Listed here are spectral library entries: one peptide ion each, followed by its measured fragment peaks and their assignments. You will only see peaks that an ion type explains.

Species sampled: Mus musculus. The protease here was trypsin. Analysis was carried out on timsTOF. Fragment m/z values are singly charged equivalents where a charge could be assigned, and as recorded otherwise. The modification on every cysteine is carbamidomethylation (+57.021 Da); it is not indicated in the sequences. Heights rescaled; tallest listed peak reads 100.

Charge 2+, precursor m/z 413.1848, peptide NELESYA
60.045  6 "S immonium"
84.045  5 "E-H2O immonium"
86.097  94 "L/I immonium"
87.056  8 "a1"
90.056  49 "y1"
102.055  7 "E immonium"
136.076  100 "Y immonium"
215.139  5 "internal-EL-CO"
216.098  7 "a2"
225.123  1 "internal-EL-H2O"
226.082  3 "b2-H2O"
243.135  5 "internal-EL"
244.093  25 "b2"
253.118  4 "y2"
312.156  5 "internal-LES-H2O"
330.166  4 "internal-LES"
339.168  1 "b3-H2O"
340.151  2 "y3"
357.177  12 "b3"
486.219  1 "b4"
Confidence in the match: 0.90